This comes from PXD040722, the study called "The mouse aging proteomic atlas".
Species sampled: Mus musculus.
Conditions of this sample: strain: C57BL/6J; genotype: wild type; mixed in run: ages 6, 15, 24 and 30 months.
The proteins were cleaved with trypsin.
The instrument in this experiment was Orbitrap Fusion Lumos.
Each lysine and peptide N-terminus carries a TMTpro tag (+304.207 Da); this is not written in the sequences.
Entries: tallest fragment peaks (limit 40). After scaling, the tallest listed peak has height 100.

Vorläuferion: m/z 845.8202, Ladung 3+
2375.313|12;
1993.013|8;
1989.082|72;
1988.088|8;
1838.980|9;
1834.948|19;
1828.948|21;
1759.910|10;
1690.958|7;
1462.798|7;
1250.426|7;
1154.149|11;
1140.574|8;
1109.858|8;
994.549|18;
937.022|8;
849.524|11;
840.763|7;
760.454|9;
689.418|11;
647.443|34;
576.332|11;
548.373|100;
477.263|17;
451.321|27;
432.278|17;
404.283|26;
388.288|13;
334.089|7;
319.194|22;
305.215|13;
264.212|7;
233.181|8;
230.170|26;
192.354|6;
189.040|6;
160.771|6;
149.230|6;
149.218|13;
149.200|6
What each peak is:
451.321	y1+ +K
548.373	y2+ +P
477.263	b2+ +GD
576.332	b3+ +V
689.418	b4+ +L
760.454	b5+ +A
1462.798	b11+
937.022	b15++
1988.088	b16+ +D
994.549	b16++
305.215	whole tag
Assignment: GDVLAAW[+31.9898]SGIRPLVTDPK 35%
Observed mass: 2534.439 Da